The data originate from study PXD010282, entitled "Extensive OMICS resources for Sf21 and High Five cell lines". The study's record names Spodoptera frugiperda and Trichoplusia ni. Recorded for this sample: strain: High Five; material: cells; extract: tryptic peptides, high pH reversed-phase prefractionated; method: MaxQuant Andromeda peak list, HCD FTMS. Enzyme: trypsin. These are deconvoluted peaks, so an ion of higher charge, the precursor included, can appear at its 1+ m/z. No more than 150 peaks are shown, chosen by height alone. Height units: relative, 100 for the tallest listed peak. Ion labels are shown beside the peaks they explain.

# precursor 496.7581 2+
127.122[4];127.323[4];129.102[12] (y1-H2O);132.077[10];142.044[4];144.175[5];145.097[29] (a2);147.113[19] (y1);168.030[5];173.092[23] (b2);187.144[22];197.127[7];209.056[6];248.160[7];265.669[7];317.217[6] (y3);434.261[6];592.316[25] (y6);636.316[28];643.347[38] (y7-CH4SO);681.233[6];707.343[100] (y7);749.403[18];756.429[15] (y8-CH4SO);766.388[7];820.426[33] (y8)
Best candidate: ATIDGM(ox)AAVK, probability 99%
Formula: C41H73N11O15S
Intensity explained: 67%
Backbone bonds with an ion: 5 of 9
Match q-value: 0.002
Neutral mass: 991.502 Da
Stretches of unproven order: A1-T2, G5-A7, A8-V9